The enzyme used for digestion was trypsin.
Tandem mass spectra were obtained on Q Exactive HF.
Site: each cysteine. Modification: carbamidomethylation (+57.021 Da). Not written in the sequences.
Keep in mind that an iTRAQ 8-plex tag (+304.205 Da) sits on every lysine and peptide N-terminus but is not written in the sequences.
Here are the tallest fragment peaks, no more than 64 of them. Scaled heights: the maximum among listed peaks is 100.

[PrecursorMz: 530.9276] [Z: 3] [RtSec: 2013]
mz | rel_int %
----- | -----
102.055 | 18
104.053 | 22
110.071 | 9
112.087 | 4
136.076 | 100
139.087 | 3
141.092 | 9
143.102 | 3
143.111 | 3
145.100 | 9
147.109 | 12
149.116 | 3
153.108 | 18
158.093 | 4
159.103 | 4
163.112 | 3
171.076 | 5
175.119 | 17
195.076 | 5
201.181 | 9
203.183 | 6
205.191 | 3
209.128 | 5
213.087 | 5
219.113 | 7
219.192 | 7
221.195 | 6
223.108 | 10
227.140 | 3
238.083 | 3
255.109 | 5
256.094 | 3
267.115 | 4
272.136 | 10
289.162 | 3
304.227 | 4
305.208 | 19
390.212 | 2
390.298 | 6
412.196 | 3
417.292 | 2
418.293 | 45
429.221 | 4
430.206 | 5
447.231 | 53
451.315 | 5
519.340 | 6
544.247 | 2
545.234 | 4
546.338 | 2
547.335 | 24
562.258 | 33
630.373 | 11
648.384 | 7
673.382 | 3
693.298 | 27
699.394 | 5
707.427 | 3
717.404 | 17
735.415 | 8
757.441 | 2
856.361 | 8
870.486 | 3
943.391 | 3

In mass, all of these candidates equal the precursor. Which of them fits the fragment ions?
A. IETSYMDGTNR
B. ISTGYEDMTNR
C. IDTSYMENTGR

A = IETSYMDGTNR. The number of matched b and y ions is 12 for A, 4 for B and 3 for C.

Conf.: 99%
Ions assigned: 102.055 [imm. E] | 104.053 [imm. M] | 112.087 [imm. R-NH3] | 136.076 [imm. Y] | 158.093 [y1-NH3] | 175.119 [y1] | 272.136 [y2-NH3] | 289.162 [y2] | 390.212 [y3] | 390.298 [a1] | 418.293 [b1] | 429.221 [y4-H2O] | 430.206 [y4-NH3] | 447.231 [y4] | 519.340 [a2] | 544.247 [y5-H2O] | 545.234 [y5-NH3] | 547.335 [b2] | 562.258 [y5] | 630.373 [b3-H2O] | 648.384 [b3] | 693.298 [y6] | 707.427 [a4] | 717.404 [b4-H2O] | 735.415 [b4] | 856.361 [y7] | 943.391 [y8]